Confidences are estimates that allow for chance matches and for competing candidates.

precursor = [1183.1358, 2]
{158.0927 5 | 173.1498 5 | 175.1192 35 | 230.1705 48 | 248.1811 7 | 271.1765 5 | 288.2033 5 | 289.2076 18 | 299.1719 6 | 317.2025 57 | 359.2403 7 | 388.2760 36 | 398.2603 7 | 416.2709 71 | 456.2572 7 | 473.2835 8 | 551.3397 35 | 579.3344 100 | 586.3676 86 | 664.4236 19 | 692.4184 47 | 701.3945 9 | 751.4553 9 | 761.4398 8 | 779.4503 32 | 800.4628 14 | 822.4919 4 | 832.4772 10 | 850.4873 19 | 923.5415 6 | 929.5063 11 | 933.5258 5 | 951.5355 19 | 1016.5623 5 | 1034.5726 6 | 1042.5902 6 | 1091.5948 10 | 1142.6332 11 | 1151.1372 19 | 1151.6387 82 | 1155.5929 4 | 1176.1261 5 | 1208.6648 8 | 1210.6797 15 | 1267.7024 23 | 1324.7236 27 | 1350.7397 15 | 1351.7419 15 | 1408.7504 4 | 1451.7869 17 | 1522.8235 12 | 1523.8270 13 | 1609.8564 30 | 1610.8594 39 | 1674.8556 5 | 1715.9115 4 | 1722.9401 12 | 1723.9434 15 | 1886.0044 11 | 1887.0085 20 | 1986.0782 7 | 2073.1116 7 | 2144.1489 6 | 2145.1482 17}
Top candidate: [+229.1629]-SVYISATM[+15.9949]GPAIEVDINALR (99%)
Modified residues: a TMT 6/10/11-plex tag on the N-terminus and oxidation on M8
Molecular formula: C101[13C]4H174N25[15N]O33S
Precursor error: +0.4 ppm
Explained intensity: 84%
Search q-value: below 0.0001
What each peak is:
{158.0927 5 y1-NH3 | 173.1498 5 ? | 175.1192 35 y1 | 230.1705 48 intact tag | 248.1811 7 ? | 271.1765 5 y2-NH3 | 288.2033 5 y2 | 289.2076 18 a1 | 299.1719 6 internal INA | 317.2025 57 b1 | 359.2403 7 y3 | 388.2760 36 a2 | 398.2603 7 b2-H2O | 416.2709 71 b2 | 456.2572 7 y4-NH3 | 473.2835 8 y4 | 551.3397 35 a3 | 579.3344 100 b3 | 586.3676 86 y5 | 664.4236 19 a4 | 692.4184 47 b4 | 701.3945 9 y6 | 751.4553 9 a5 | 761.4398 8 b5-H2O | 779.4503 32 b5 | 800.4628 14 y7 | 822.4919 4 a6 | 832.4772 10 b6-H2O | 850.4873 19 b6 | 923.5415 6 a7 | 929.5063 11 y8 | 933.5258 5 b7-H2O | 951.5355 19 b7 | 1016.5623 5 ? | 1034.5726 6 b8-CH4SO | 1042.5902 6 y9 | 1091.5948 10 b9-CH4SO | 1142.6332 11 ? | 1151.1372 19 p-CH4SO^2 | 1151.6387 82 ? | 1155.5929 4 b9 | 1176.1261 5 ? | 1208.6648 8 ? | 1210.6797 15 y11 | 1267.7024 23 y12 | 1324.7236 27 ? | 1350.7397 15 y13-CH4SO | 1351.7419 15 y13-CH4SO+i | 1408.7504 4 ? | 1451.7869 17 y14-CH4SO | 1522.8235 12 y15-CH4SO | 1523.8270 13 y15-CH4SO+i | 1609.8564 30 y16-CH4SO | 1610.8594 39 y16-CH4SO+i | 1674.8556 5 ? | 1715.9115 4 b15-CH4SO | 1722.9401 12 y17-CH4SO | 1723.9434 15 y17-CH4SO+i | 1886.0044 11 y18-CH4SO | 1887.0085 20 y18-CH4SO+i | 1986.0782 7 ? | 2073.1116 7 ? | 2144.1489 6 ? | 2145.1482 17 ?}

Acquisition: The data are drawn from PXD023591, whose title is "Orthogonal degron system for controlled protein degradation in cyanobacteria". The sample was taken from Synechococcus elongatus PCC 7942 = FACHB-805. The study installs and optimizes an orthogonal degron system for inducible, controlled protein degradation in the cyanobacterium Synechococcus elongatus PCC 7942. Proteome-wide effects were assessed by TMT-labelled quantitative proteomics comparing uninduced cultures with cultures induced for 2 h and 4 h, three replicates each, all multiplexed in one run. enzyme=trypsin.